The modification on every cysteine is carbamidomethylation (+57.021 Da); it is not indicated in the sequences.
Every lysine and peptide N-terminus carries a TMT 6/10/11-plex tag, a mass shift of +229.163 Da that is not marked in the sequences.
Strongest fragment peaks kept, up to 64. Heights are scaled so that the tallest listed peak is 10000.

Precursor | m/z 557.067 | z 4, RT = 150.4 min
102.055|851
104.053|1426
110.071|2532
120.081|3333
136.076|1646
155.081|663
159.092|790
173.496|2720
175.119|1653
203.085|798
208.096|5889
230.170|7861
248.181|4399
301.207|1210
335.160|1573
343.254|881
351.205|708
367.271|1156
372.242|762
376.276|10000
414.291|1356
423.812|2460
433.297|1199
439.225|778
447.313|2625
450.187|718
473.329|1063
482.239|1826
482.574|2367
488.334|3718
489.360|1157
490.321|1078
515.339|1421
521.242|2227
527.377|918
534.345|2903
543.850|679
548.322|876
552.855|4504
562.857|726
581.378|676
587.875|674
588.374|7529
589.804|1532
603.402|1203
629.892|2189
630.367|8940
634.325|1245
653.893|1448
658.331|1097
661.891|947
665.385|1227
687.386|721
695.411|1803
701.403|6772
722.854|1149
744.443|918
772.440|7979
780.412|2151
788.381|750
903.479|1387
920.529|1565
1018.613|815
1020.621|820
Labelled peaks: 102.055: imm. E; 104.053: imm. M; 203.085: internal AM; 230.170: tag ion; 301.207: b1; 367.271: y2++; 376.276: y1; 414.291: b2; 423.812: y3++; 488.334: y4++; 515.339: b3; 543.850: y5-H2O++; 552.855: y5++; 588.374: y6++; 629.892: y7-CH4SO++; 630.367: b4; 661.891: y7++; 701.403: b5; 744.443: a6; 772.440: b6; 903.479: b7
ID: AITDAAMM[Oxidation]AEELKK [90%]; else AITDAAM[Oxidation]MAEELKK [5%]
Modifications: oxidation on M8
Calculated monoisotopic mass: 2224.2416 Da
Share of listed intensity explained: 53%
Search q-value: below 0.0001

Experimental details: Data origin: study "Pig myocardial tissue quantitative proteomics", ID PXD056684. Species of origin: Sus scrofa domesticus. Proteolysis was carried out with trypsin. Acquisition: HCD on Orbitrap Fusion.